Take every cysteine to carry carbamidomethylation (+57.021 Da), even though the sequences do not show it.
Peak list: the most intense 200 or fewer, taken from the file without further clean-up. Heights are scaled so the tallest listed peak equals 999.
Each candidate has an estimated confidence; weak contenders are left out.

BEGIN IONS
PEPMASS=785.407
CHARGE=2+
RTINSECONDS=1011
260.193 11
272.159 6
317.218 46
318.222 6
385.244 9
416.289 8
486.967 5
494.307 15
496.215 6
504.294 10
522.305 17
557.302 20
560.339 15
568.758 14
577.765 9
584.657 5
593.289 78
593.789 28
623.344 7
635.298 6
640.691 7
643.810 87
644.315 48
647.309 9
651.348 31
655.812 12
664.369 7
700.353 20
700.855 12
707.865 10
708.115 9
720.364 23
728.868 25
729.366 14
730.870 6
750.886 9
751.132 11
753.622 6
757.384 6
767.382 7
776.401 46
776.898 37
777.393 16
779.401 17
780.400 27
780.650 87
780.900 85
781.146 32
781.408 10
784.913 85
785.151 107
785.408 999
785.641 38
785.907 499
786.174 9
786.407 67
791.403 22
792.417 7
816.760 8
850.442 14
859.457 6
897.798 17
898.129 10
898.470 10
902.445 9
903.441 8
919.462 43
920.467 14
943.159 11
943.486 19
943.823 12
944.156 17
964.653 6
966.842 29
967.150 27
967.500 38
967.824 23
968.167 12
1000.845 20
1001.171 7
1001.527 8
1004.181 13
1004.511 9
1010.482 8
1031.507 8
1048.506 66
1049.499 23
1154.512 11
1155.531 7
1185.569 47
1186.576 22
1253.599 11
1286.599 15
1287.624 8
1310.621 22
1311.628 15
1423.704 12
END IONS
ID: LGITHEQACGSVGLK
Certainty: 0.99
Competing matches: nothing close
Modifications: only the fixed ones
Matched intensity: 73%
Source protein: 3'(2'),5-bisphosphonucleoside 3'(2')-phosphohydrolase (MXAN_2369, Q1D9T4)
Position in protein: 178-192
Taxon: Myxococcus xanthus
Observed mass: 1568.799 Da
Residues the ladder does not order: G10-S11
Annotation: y2 at 260.193, internal GIT at 272.159, y3 at 317.218, y3 isotope at 318.222, b4 at 385.244, y4 at 416.289, a5 at 494.307, internal THEQ at 496.215, b5-18 at 504.294, b5 at 522.305, y6 at 560.339, b11-18(2+) at 568.758, b11(2+) at 577.765, y11(2+) at 593.289, y11(2+) isotope at 593.789, y12-17(2+) at 635.298, y12(2+) at 643.810, y12(2+) isotope at 644.315, b13-17(2+) at 647.309, b6 at 651.348, b13(2+) at 655.812, y13(2+) at 700.353, y13(2+) isotope at 700.855, y7 at 720.364, y14(2+) at 728.868, y14(2+) isotope at 729.366, prec-18(2+) at 776.401, prec-18(2+) isotope at 776.898, prec-18(2+) 2nd isotope at 777.393, b7 at 779.401, prec(2+) at 785.408, prec(2+) isotope at 785.907, prec(2+) 2nd isotope at 786.407, y8 at 791.403, b8 at 850.442, y9-17 at 902.445, y9-17 isotope at 903.441, y9 at 919.462, y9 isotope at 920.467, b9 at 1010.482, y10 at 1048.506, b11 at 1154.512, y11 at 1185.569, y11 isotope at 1186.576, b12 at 1253.599, y12 at 1286.599, b13 at 1310.621, b13 isotope at 1311.628, b14 at 1423.704

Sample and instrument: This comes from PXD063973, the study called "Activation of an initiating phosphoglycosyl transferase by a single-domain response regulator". The sample was obtained from Myxococcus xanthus DK 1622. Sample details: strain: DK1622 background; material: cells. Protease: trypsin. The spectra come from Orbitrap Exploris 480, and fragmentation was by HCD.